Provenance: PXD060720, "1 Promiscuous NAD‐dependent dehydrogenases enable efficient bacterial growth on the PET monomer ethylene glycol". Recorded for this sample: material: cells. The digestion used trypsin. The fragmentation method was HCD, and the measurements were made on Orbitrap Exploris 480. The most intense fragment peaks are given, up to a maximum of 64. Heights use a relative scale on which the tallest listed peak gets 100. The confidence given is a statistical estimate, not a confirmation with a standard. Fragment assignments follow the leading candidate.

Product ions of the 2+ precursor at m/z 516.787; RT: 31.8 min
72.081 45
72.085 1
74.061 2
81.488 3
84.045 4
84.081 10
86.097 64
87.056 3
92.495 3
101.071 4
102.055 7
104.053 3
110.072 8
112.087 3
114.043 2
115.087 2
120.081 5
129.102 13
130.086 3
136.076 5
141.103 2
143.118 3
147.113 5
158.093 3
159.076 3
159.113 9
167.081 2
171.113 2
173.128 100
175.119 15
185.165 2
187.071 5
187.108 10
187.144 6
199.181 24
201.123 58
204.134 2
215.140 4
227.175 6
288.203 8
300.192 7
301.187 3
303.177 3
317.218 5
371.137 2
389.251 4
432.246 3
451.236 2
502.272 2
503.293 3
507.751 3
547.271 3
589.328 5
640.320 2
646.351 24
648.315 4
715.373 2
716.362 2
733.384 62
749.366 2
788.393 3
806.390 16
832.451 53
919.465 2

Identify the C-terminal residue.
Arginine (R).

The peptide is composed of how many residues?
Its length is 10 residues.

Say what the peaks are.
ion	m/z
V immonium	72.081
T immonium	74.061
E-18 immonium	84.045
L/I immonium	86.097
E immonium	102.055
R-17 immonium	112.087
y1-17	158.093
internal VS-28	159.113
a2	173.128
y1	175.119
internal VS	187.108
internal TI-28	187.144
b2	201.123
internal TI	215.140
y2	288.203
b3	300.192
y3	389.251
y5	589.328
y6	646.351
y7-18	715.373
y7-17	716.362
y7	733.384
y8	832.451

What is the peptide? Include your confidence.
SIVSGAETIR (99%)

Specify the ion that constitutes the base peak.
The ion at m/z 173.128 is a2, corresponding to the first 2 residues (SI), charge 1+, minus CO.

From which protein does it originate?
Biosynthetic peptidoglycan transglycosylase (mtgA, A1B4D5), residues 231 to 240.